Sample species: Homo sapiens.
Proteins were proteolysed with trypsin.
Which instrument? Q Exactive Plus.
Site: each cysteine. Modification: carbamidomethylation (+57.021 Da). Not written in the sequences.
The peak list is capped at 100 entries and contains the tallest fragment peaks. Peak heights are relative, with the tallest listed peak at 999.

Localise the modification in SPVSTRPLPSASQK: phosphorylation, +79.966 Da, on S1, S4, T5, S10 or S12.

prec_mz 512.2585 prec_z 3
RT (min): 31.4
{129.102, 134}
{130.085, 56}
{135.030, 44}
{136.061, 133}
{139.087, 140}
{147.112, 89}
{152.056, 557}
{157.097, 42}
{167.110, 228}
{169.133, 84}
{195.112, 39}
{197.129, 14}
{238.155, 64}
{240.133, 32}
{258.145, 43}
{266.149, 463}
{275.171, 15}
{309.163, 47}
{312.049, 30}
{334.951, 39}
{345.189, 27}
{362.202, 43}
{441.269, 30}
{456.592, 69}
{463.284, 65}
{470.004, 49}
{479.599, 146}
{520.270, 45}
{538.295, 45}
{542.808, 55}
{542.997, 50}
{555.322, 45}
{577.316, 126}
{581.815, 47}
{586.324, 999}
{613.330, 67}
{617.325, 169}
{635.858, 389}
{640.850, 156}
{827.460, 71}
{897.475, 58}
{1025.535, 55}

The site is S1: S[Phospho]PVSTRPLPSASQK. y11^2+ at 586.324 and y12^2+ at 635.858 will fit S1 but will not fit S4. S1 fits y10^2+ at 542.808, y11^2+ at 586.324 and y12^2+ at 635.858; the alternative, T5, fails to. The site that agrees with y11^2+ at 586.324, y6 at 617.325 and y12^2+ at 635.858 is S1 and not S10.

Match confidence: 99%
Peak annotations:
m/z 129.102: y1-H2O
m/z 130.085: y1-NH3
m/z 147.112: y1
m/z 169.133: internal PV-CO
m/z 197.129: internal PV
m/z 258.145: y2-NH3
m/z 266.149: b3-H3PO4
m/z 275.171: y2
m/z 309.163: y6^2+
m/z 345.189: internal STR
m/z 362.202: y3
m/z 456.592: y13^3+
m/z 479.599: precursor-H3PO4^3+
m/z 520.270: y5
m/z 538.295: b11-H3PO4^2+
m/z 542.808: y10^2+
m/z 577.316: y11-H2O^2+
m/z 581.815: b12-H3PO4^2+
m/z 586.324: y11^2+
m/z 617.325: y6
m/z 635.858: y12^2+
m/z 827.460: y8